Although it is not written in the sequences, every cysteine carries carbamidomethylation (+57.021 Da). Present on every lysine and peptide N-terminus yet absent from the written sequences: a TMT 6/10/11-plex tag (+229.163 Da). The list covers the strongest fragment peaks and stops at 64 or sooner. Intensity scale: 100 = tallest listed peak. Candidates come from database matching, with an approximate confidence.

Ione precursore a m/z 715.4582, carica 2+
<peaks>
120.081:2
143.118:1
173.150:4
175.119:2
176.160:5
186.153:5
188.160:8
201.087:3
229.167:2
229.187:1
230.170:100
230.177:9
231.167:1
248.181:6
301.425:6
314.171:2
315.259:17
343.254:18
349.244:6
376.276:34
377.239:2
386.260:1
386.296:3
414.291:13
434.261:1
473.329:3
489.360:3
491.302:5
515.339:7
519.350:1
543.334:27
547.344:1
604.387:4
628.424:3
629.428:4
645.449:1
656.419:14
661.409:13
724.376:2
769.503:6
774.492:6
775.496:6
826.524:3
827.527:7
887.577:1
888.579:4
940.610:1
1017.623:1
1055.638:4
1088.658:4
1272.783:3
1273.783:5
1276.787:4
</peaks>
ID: IAELLGLDK (0.99)
Modified residues: only the fixed ones
Elemental formula: C60[13C]8H118N12[15N]2O18
Calculated monoisotopic mass: 1428.8958 Da
Explained intensity: 70%
Cleavages seen: 8 of 8
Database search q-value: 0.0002
Protein match: Ryanodine receptor 3 (Ryr3, A2AGL3)
Position in protein: 4564-4572
Taxon: Mus musculus
Precursor neutral mass: 1428.902 Da
Residues whose order the peaks leave open: none
Peak assignments:
m/z 376.276: y1
m/z 491.302: y2
m/z 604.387: y3
m/z 661.409: y4
m/z 774.492: y5
m/z 887.577: y6
m/z 343.254: b1
m/z 414.291: b2
m/z 543.334: b3
m/z 656.419: b4
m/z 769.503: b5
m/z 826.524: b6
m/z 315.259: a1
m/z 386.296: a2
m/z 515.339: a3
m/z 628.424: a4
m/z 201.087: internal AE
m/z 314.171: internal AEL
m/z 230.170: whole tag

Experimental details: The sample under study is from Mus musculus. Digestion: trypsin. Instrument used: Q Exactive HF. Fragmentation used: HCD.